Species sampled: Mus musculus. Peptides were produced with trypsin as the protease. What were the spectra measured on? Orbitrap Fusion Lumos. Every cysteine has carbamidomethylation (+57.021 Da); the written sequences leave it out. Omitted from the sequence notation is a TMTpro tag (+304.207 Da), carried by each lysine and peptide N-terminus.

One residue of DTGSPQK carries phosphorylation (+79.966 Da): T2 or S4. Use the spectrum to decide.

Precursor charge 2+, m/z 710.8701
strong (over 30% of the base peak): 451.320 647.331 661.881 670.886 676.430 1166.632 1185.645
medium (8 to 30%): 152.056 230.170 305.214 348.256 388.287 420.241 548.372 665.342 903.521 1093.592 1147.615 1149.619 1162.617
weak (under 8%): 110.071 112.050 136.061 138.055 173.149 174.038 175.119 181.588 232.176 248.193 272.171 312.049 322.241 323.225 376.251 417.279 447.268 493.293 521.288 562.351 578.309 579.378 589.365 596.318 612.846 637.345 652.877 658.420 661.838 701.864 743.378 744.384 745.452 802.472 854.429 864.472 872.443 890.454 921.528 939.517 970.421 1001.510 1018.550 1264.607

Modified at S4: DTGS[+79.9663]PQK. Placement on S4 fits b2 at 521.288 and b3 at 578.309; placement on T2 does not.

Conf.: high
Ion assignments: 305.214 whole tag; 420.241 b1; 451.320 y1; 493.293 a2; 521.288 b2; 562.351 y2-NH3; 578.309 b3; 579.378 y2; 647.331 b4-H3PO4; 658.420 y3-H2O; 661.881 parent-H3PO4(2+); 676.430 y3; 701.864 parent-H2O(2+); 744.384 b5-H3PO4; 745.452 y4-H3PO4; 802.472 y5-H3PO4; 872.443 b6-H3PO4; 903.521 y6-H3PO4; 970.421 b6